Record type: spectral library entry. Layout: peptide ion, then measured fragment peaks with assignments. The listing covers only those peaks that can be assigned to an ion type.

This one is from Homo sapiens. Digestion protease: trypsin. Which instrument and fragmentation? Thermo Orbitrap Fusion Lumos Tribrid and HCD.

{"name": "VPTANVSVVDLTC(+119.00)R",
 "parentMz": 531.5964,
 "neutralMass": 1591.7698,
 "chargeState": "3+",
 "mz_values": [175.1181,197.1275,215.1019,270.1436,369.2122,380.1043,384.1868,397.1317,455.2591,466.2315,481.1516,483.2553,498.1788,554.3284,582.3224,611.2622,651.3459,669.3553,708.2814,709.2617,726.2895,750.4121,768.4214,825.3587,924.4260,1011.4612],
 "intensity_values": [0.127,0.045,0.057,0.041,0.046,0.058,0.179,0.080,0.082,0.084,0.059,0.417,0.348,0.077,0.183,0.537,0.404,0.175,0.066,0.055,1.000,0.105,0.093,0.428,0.068,0.057],
 "ann": ["y1","b2","internal VD","internal PTA","b4","y2-NH3","internal PTAN","y2","a5","b5-NH3","y3-NH3","b5","y3","a6","b6","y4","b7-H2O","b7","y5-H2O","y5-NH3","y5","b8-H2O","b8","y6","y7","y8"]}
Estimated confidence: strong

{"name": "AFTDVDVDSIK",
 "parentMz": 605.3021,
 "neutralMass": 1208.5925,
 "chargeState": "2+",
 "mz_values": [86.0961,120.0804,129.1020,130.0859,147.1124,173.1281,187.1070,191.1175,201.1228,215.1019,217.0816,219.1122,221.1286,249.1225,330.1290,347.2290,417.1640,431.1768,462.2570,561.3246,676.3517,775.4203,890.4457,991.4931],
 "intensity_values": [0.497,1.000,0.260,0.099,0.247,0.066,0.093,0.954,0.103,0.095,0.112,0.223,0.083,0.060,0.115,0.159,0.086,0.140,0.174,0.235,0.289,0.180,0.120,0.099],
 "ann": ["immonium L/I","immonium F","y1-H2O","y1-NH3","y1","internal SI-CO","internal DV-CO","a2","internal SI","internal DV","internal TD","b2","internal FT-CO","internal FT","internal DVD","y3","internal DVDS","internal TDVD","y4","y5","y6","y7","y8","y9"]}
Estimated confidence: very strong